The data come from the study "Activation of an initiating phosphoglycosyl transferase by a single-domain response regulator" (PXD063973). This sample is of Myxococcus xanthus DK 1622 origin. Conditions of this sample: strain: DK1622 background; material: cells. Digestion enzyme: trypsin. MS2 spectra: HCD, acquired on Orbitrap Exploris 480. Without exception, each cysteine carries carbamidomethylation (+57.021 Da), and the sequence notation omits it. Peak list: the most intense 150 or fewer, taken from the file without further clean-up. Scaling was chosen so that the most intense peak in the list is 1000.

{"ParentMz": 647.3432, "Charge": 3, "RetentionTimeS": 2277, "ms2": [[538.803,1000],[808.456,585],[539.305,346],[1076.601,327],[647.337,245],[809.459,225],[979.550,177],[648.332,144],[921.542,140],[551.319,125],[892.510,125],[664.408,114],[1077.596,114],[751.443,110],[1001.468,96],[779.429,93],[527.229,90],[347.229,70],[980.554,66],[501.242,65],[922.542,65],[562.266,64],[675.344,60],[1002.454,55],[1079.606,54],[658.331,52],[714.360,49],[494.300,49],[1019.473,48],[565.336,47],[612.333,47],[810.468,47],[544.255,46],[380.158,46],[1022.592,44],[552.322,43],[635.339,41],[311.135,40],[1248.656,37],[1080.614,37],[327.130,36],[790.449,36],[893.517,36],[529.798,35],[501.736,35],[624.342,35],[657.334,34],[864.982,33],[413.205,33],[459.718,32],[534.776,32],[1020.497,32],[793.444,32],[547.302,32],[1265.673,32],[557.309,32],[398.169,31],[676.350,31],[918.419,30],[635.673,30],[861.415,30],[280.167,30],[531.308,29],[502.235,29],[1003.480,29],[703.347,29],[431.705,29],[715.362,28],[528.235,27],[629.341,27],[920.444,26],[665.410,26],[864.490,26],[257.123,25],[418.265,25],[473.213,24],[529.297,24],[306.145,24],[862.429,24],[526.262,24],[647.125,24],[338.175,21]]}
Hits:
  QGAASFLGEGTLGSLGFLSK - 0.99
Modified residues: none
Monoisotopic mass: 1939.0051 Da
Share of listed intensity explained: 41%
Backbone bonds with an ion: 12 of 19
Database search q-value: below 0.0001
What each peak is:
257.123  b3
306.145  int. ASF
311.135  b4-17
347.229  y3
398.169  b5-17
494.300  y4
531.308  y11-18^2
544.255  b6-18
551.319  y5
552.322  y5 M+1
562.266  b6
624.342  y13-18^2
657.334  b7-18
658.331  b7-17
664.408  y6
665.410  y6 M+1
675.344  b7
676.350  b7 M+1
714.360  b8-18
715.362  b8-18 M+1
751.443  y7
790.449  y8-18
808.456  y8
809.459  y8 M+1
810.468  y8 M+2
861.415  b9
918.419  b10
921.542  y9
922.542  y9 M+1
1001.468  b11-18
1002.454  b11-17
1019.473  b11
1022.592  y10
1079.606  y11
1080.614  y11 M+1
1248.656  y13-17
1265.673  y13